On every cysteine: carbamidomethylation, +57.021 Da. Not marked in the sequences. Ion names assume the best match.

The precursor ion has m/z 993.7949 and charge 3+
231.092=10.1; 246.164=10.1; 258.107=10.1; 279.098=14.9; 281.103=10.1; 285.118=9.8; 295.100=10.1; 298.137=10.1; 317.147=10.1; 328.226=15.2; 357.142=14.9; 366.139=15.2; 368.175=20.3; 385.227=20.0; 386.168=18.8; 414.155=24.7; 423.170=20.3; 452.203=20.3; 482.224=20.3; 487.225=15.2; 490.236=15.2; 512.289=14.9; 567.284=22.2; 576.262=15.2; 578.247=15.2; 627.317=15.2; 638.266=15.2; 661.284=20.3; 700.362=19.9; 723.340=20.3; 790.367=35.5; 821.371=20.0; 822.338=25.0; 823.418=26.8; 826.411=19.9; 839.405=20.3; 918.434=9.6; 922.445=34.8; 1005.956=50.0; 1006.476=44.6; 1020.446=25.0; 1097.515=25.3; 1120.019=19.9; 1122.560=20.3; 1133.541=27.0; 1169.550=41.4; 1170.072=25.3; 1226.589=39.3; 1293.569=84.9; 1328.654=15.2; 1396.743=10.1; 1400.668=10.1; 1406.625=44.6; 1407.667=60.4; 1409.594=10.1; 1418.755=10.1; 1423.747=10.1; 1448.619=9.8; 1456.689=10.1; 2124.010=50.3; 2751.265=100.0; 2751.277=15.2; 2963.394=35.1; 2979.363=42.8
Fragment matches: 328.226 (TLI internal); 423.170 (b5-H2O); 627.317 (y5); 638.266 (y10-H2O++); 1005.956 (y17++); 1020.446 (y8); 1133.541 (y9); 1169.550 (y20++); 1226.589 (y21++); 1293.569 (y10); 1406.625 (y11); 2124.010 (y18); 2751.277 (y24); 2979.363 (precursor)
Best match: GGNPDSNTLISDTTTVICLDDYHSLDR
Confidence: 0.90
Modifications: only the fixed ones
Formula: C123H195N35O49S
Error: +2.2 ppm
Explained intensity: 32%
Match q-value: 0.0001
Taxon: Arabidopsis thaliana
Order not fixed by the main ion series: G1-N3, P4-S6, T8-L9, S11-V16, D20-Y22, H23-R27

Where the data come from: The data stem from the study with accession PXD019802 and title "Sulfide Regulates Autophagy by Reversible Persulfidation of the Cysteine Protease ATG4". The biological source of the sample is Arabidopsis thaliana. Recorded for this sample: genotype: wild type; material: leaf; treatment: abscisic acid; time: 3 h; medium: soil; extract: persulfidated proteins (tag-switch, streptavidin enrichment). Cleavage enzyme: trypsin. Instrument = TripleTOF 5600.